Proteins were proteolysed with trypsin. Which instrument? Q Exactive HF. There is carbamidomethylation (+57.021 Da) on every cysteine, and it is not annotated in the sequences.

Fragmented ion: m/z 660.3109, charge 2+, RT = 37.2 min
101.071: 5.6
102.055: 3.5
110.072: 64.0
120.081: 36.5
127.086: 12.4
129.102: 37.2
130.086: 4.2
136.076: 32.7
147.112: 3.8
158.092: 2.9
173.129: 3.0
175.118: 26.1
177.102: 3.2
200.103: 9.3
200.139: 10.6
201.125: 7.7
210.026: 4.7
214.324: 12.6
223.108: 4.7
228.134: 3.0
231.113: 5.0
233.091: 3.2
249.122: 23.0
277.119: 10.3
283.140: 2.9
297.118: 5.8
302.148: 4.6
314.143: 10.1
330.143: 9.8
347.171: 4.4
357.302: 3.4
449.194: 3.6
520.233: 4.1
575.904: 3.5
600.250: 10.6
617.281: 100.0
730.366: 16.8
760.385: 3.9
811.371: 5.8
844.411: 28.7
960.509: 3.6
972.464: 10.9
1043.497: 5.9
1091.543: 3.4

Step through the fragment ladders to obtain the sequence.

The neutral mass calculated from the precursor m/z 660.3109 and charge 2+ is 1318.607 Da.

y ladder as read from the C-terminus, with water plus a proton (19.018) as the base:
y1 175.118: +156.100 = R
y3 449.194: +274.076 = perhaps C(+57.02) + N (order unknown)
y4 520.233: +71.039 = A
y5 617.281: +97.048 = P
y6 730.366: +113.085 = L/I
y7 844.411: +114.045 = N
y8 972.464: +128.053 = Q
y9 1043.497: +71.033 = A
MH+ exceeds the last y ion by 276.12, corresponding to perhaps E + F (order unknown)

These singly charged ions give only part of the sequence: [gap 276.12]AQNLPA[gap 274.076]R. I and L are not distinguished.

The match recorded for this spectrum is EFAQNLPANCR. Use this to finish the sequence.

EF weighs 276.111, for the gap of 276.12.
NC(cam) weighs 274.074, for the gap of 274.076.
Total: 1318.609 Da calculated, 1318.607 Da from the precursor.

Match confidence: high, 99%
Peak labels: 101.07 is Imm-Q, 102.06 is a1, 120.08 is Imm-F, 158.09 is y1-NH3, 175.12 is y1, 200.10 is int(AQ), 200.14 is int(NL-CO), 228.13 is int(NL), 249.12 is a2, 277.12 is b2, 283.14 is int(PAN), 314.14 is int(AQN), 330.14 is b3-H2O, 347.17 is int(FAQ), 449.19 is y3, 520.23 is y4, 600.25 is y5-NH3, 617.28 is y5, 730.37 is y6, 844.41 is y7, 972.46 is y8, 1043.50 is y9